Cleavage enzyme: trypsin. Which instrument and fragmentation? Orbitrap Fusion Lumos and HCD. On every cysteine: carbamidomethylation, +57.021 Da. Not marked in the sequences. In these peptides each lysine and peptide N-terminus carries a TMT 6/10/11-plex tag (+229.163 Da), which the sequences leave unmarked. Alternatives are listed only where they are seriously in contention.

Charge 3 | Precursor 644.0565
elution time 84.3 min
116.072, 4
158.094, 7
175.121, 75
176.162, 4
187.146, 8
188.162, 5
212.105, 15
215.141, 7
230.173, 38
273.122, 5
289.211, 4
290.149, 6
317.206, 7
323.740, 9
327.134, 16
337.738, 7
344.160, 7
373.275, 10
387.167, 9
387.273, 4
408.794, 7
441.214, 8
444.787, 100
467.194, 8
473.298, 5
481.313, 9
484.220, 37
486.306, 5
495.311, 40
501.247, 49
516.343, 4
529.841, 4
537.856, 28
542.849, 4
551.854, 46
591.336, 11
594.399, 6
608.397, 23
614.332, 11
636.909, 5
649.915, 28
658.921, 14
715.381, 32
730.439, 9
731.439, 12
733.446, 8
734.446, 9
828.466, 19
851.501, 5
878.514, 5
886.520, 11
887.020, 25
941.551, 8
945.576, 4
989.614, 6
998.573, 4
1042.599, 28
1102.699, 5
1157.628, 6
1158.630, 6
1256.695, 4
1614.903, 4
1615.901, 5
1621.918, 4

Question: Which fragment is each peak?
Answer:
- 158.09: y1-17
- 175.12: y1
- 187.15: internal-TL-28
- 212.11: internal-PN
- 215.14: internal-TL
- 230.17: intact tag
- 273.12: y2-17
- 289.21: a1
- 290.15: y2
- 317.21: b1
- 327.13: internal-PND
- 337.74: b2^2+
- 387.17: y3-17
- 387.27: b3^2+
- 444.79: b4^2+
- 484.22: y4-17
- 486.31: b5-18^2+
- 495.31: b5^2+
- 501.25: y4
- 542.85: b6-18^2+
- 551.85: b6^2+
- 608.40: b7^2+
- 614.33: y5
- 649.92: b8-18^2+
- 658.92: b8^2+
- 715.38: y6
- 828.47: y7
- 941.55: y8
- 989.61: b5
- 1042.60: y9
- 1102.70: b6
- 1157.63: y10
- 1158.63: y10 M+1
- 1256.70: y11

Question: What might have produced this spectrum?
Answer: SKVDTLITIPNDR (0.99)

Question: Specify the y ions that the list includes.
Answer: y1, y2, y4, y5, y6, y7, y8, y9, y10 and y11.

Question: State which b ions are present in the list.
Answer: b1, b2, b3, b4, b5, b6, b7 and b8.

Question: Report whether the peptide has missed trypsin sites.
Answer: 1: after K2.